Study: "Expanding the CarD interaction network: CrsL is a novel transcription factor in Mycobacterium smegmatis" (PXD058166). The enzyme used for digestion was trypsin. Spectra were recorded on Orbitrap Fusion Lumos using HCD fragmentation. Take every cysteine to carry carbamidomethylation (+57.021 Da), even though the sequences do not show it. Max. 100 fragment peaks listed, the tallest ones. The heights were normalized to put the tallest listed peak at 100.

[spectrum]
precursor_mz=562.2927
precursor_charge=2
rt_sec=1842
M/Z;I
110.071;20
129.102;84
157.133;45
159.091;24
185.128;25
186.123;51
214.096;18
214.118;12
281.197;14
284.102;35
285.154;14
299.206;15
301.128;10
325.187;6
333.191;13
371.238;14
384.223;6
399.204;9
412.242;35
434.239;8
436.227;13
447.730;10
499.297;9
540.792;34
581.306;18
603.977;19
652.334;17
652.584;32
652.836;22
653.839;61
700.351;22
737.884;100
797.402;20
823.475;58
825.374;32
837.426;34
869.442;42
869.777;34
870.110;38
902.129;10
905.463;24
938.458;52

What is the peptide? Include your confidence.
1. GKIEDFTWK, 0.99

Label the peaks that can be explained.
y(1)-H2O+ = 129.102, imm(W) = 159.091, b(2)+ = 186.123, b(3)-H2O+ = 281.197, b(3)+ = 299.206, y(2)+ = 333.191, y(3)+ = 434.239, y(4)+ = 581.306, y(6)+ = 825.374, y(7)+ = 938.458

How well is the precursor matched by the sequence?
Since the calculated m/z is 562.2928, the error works out to -0.1 ppm.

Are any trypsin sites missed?
The chain stayed uncut after K2, which makes 1.